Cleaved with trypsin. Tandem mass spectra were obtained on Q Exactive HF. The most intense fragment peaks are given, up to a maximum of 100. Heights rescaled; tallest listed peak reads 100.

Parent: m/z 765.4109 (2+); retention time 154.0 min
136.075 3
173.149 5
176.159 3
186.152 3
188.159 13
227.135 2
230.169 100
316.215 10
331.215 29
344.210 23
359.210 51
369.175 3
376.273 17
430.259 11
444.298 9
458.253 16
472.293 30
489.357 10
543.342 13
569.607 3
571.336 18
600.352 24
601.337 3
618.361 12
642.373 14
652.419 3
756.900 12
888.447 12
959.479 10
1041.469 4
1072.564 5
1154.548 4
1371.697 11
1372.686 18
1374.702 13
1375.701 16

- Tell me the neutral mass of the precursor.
  1528.807 Da, from (m/z − 1.00728) × 2.

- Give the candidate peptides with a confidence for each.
  #1 [TMT6plex]-NNLASC[Methylthio]YLK[TMT6plex] (confidence 99%)

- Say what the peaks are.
  imm(Y) (136.08) | cleaved tag (230.17) | a1 (316.22) | b1 (344.21) | y1 (376.27) | a2 (430.26) | b2 (458.25) | y2 (489.36) | a3 (543.34) | b3 (571.34) | b4 (642.37) | y3 (652.42) | precursor-NH3²⁺ (756.90) | y5 (888.45) | y6 (959.48) | b7 (1041.47) | y7 (1072.56) | b8 (1154.55)

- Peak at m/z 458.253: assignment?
  mz=458.253; ion=b2; description=the first 2 residues (NN), charge 1+

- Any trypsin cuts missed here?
  Zero.

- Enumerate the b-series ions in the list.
  b1, b2, b3, b4, b7 and b8.